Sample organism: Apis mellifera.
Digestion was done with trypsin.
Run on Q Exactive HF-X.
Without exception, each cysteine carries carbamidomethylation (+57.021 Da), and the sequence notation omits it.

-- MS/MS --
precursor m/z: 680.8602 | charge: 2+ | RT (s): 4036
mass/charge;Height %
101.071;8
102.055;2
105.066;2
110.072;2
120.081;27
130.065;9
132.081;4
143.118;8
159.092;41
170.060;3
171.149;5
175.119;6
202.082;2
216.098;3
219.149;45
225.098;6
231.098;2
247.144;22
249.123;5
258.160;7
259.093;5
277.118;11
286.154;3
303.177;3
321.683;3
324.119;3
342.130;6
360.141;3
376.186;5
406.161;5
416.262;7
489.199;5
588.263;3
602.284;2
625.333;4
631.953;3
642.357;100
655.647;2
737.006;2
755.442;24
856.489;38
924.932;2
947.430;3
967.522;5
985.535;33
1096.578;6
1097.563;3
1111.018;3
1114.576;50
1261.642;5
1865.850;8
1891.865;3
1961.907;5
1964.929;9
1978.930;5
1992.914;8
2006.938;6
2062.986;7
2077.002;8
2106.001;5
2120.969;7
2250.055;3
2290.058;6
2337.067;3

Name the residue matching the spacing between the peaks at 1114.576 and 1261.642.
The spacing of 147.066 matches phenylalanine (F), whose residue mass is 147.068.

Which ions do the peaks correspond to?
y1	175.119
y2	303.177
y3	416.262
y5	642.357
y5++	321.683
y6	755.442
y7	856.489
y8	985.535
y9	1114.576
y10	1261.642
b2	247.144
b3	376.186
y2-NH3	286.154
y5-NH3	625.333
y8-H2O	967.522
b5-H2O	588.263
a2	219.149
internal ET	231.098
internal FE-CO	249.123
internal EE	259.093
internal FE	277.118
internal EET-H2O	342.130
internal EET	360.141
internal FEE	406.161
imm(Q)	101.071
imm(E)	102.055
imm(F)	120.081

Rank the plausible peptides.
VFEETLPEIQR - very high